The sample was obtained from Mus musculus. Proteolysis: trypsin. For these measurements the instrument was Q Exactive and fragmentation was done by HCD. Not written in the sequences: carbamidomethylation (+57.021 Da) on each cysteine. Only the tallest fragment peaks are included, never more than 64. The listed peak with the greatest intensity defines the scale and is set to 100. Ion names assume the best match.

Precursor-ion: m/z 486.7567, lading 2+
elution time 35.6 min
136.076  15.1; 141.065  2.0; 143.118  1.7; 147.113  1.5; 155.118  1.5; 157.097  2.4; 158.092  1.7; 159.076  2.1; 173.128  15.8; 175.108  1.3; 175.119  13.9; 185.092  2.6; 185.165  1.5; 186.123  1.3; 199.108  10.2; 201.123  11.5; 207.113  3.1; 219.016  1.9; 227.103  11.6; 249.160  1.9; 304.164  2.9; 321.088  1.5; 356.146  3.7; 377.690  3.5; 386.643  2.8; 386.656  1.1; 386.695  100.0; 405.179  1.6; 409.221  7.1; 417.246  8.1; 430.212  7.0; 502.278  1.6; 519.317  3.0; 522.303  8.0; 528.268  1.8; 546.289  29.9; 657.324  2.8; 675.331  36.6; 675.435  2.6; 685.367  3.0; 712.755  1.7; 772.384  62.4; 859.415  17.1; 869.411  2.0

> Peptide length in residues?
8 residues in total.

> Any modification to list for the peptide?
No.

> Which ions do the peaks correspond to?
int. SP-CO at 157.097; y1-NH3 at 158.092; a2 at 173.128; y1 at 175.119; int. SP at 185.092; int. PE-CO at 199.108; b2 at 201.123; int. PE at 227.103; y2 at 304.164; int. PEE at 356.146; y6-H2O²⁺ at 377.690; y6²⁺ at 386.695; y3 at 417.246; y7²⁺ at 430.212; y4 at 546.289; y5-H2O at 657.324; y5 at 675.331; y6 at 772.384; y7 at 859.415

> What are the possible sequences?
#1 ISPEEIER [99%]